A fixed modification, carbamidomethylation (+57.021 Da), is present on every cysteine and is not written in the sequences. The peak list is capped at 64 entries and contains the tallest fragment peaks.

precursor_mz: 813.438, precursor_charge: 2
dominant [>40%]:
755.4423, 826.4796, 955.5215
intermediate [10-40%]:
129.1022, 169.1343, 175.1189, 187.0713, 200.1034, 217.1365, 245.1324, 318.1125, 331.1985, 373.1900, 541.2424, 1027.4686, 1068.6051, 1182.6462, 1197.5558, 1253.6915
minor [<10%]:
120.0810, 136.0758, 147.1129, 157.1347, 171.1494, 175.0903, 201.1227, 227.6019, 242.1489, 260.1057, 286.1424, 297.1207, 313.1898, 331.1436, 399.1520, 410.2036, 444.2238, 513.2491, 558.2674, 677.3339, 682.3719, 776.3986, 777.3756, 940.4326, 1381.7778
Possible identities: {"LMQANIEAPLQIER": "99%"}
PTMs: none; Monoisotopic mass: 1624.8607 Da; Share of listed intensity explained: 67%; Cleavages seen: 8 of 13; Protein match: Transcriptional regulator, AraC family with amidase-like domain (Pden_4893, A1BBQ9); Measured neutral mass: 1624.861 Da; Order taken from the database: L1-M2, P9-E13
Assignments: 175.1189 [y1]; 200.1034 [int(QA)]; 217.1365 [a2]; 242.1489 [int(LQ)]; 245.1324 [b2]; 260.1057 [int(MQ)]; 331.1436 [int(MQA)]; 373.1900 [b3]; 444.2238 [b4]; 541.2424 [b5-17]; 558.2674 [b5]; 682.3719 [y12-18^2]; 755.4423 [y6]; 826.4796 [y7]; 955.5215 [y8]; 1068.6051 [y9]; 1182.6462 [y10]; 1253.6915 [y11]

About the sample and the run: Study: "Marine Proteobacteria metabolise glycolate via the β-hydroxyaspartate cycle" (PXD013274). The origin of the sample is Paracoccus denitrificans PD1222. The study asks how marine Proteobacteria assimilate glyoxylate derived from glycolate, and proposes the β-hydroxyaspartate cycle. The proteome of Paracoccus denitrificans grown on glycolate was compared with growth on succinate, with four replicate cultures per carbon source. enzyme=trypsin. Data were collected on Q Exactive.